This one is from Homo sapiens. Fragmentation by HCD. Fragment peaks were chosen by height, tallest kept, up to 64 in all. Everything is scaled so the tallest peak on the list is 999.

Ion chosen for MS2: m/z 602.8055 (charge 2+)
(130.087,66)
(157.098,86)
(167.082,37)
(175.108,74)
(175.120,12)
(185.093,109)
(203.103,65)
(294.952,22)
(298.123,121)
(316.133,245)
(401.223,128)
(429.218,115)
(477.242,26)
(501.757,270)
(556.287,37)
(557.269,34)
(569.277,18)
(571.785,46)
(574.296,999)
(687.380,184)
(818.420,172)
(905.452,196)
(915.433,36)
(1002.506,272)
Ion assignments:
175.108: a2
175.120: y1
185.093: b2-H2O
203.103: b2
298.123: int(PSM-H2O)
316.133: int(PSM)
429.218: int(PSMI)
477.242: y4
501.757: y9++
556.287: y5-H2O
557.269: y5-NH3
574.296: y5
687.380: y6
818.420: y7
905.452: y8
1002.506: y9
Candidate sequences:
- TTPSMIPSQSR (99%)
Mods: none
Elemental formula: C49H85N15O18S
Explained intensity: 87%
Bonds covered: 7 of 10
Precursor neutral mass: 1203.596 Da
Residues the ladder does not order: S8-S10